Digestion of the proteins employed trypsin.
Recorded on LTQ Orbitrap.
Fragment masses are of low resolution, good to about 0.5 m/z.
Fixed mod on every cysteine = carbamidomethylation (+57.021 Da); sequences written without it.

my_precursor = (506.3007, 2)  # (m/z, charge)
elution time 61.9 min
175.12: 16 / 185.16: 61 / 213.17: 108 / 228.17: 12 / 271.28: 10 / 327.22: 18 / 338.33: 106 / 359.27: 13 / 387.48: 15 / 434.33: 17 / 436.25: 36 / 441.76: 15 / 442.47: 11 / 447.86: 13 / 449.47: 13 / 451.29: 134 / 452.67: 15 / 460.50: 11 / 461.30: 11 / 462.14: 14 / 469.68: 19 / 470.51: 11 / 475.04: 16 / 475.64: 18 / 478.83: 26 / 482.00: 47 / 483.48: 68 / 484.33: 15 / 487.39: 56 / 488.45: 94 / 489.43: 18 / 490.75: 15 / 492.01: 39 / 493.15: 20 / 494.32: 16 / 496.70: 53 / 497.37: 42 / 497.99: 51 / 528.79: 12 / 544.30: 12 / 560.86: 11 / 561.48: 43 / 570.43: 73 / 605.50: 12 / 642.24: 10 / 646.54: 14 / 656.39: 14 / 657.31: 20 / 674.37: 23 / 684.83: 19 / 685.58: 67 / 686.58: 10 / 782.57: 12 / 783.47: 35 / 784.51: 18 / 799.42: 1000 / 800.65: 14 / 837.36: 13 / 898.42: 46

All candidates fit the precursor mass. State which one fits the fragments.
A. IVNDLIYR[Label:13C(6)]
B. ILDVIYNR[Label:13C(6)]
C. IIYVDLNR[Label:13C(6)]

The answer is IVNDLIYR[Label:13C(6)], option A. b and y ions matched to peaks: 8 for A, 3 for B and 3 for C.

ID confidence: very likely
Explained peaks:
185.16	a2
213.17	b2
497.37	precursor-H2O++
570.43	y4
799.42	y6
898.42	y7